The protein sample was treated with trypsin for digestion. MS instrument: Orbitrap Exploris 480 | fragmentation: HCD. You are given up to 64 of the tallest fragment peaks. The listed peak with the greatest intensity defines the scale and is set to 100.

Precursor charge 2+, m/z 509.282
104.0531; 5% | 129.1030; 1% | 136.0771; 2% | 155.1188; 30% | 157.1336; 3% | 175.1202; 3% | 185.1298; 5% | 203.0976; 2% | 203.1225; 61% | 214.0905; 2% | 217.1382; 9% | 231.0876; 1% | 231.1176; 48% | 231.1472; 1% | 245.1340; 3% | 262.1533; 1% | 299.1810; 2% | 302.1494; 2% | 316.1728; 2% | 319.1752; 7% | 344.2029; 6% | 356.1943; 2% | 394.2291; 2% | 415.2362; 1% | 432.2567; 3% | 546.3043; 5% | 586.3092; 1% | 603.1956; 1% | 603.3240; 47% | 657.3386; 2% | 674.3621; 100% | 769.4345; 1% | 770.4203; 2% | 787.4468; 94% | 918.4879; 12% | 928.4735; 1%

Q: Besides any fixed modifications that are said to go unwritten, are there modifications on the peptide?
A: No, there is none to report.

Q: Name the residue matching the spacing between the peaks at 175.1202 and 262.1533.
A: For a gap of 87.0331, the match is serine (S), with residue mass 87.0320.

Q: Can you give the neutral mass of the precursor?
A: The calculation (m/z − 1.00728) × 2 returns 1016.549 Da.

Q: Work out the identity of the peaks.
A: 104.05 M immonium; 157.13 IA-CO internal; 175.12 y1; 185.13 IA internal; 203.12 a2; 217.14 MI-CO internal; 231.12 b2; 245.13 MI internal; 262.15 y2; 302.15 y3-NH3; 316.17 MIA internal; 319.18 y3; 344.20 b3; 356.19 IAGN internal; 394.23 y8²⁺; 415.24 b4; 432.26 y4; 546.30 y5; 586.31 b6; 603.32 y6; 657.34 y7-NH3; 674.36 y7; 769.43 y8-H2O; 770.42 y8-NH3; 787.45 y8; 918.49 y9

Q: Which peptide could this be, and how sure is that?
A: VMIAGNIGSR [firm]

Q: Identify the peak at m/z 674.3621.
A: That's y7 at m/z 674.3621, in other words the last 7 residues (AGNIGSR), charge 1+.

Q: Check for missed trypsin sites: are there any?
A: Count: 0.